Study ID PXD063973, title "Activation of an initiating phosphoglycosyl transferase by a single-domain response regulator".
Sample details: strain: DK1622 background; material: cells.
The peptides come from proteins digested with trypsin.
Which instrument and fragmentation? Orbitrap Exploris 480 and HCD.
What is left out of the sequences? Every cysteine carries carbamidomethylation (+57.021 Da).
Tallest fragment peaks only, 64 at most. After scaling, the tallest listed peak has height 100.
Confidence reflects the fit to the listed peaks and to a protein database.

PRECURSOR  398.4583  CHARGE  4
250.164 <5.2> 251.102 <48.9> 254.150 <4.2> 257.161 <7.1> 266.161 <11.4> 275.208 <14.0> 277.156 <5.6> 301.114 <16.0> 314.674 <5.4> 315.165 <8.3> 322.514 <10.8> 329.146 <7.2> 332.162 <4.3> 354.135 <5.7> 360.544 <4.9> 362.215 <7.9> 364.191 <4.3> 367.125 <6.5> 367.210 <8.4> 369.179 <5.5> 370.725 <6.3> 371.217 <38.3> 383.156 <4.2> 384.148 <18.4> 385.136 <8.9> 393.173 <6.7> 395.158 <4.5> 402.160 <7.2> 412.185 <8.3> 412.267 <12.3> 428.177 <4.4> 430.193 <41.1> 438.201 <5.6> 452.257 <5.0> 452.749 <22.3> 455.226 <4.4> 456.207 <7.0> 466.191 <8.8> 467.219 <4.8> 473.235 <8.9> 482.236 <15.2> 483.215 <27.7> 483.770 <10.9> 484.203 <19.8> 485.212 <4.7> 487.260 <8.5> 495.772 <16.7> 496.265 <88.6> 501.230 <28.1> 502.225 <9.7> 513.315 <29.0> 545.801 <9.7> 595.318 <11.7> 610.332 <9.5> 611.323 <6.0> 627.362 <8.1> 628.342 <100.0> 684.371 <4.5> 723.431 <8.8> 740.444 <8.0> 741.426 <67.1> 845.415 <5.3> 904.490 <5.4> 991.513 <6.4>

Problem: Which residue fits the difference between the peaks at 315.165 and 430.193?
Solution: The gap comes to 115.028. The residue that fits is aspartate (D), residue mass 115.027.

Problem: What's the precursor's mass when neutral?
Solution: Neutral mass = 4 × (m/z − 1.00728) = 1589.804 Da.

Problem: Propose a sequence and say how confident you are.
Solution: TVNDAVSYIN[+0.9840]THKK
Confidence: very high
Alternative assignments: nothing close

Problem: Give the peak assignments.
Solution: y2 275.208, y3 412.267, y4 513.315, y4^2 257.161, y5 628.342, y5^2 314.674, y6 741.426, y6^2 371.217, y7 904.490, y7^2 452.749, y8 991.513, y8^2 496.265, y9^2 545.801, b3 315.165, b4 430.193, b5 501.230, b13^3 482.236, y5-H2O 610.332, y6-H2O^2 362.215, y8-H2O^2 487.260, b4-H2O 412.185, b5-NH3 484.203, a5 473.235, int. SY 251.102, int. HK 266.161, int. YI 277.156, int. NDA 301.114, int. VND 329.146, int. THK 367.210

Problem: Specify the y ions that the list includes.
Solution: y2, y3, y4, y5, y6, y7, y8 and y9.

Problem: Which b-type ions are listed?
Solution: b3, b4, b5 and b13.

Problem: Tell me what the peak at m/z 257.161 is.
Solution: The ion observed at m/z 257.161 is y4^2. It represents the last 4 residues (THKK), charge 2+.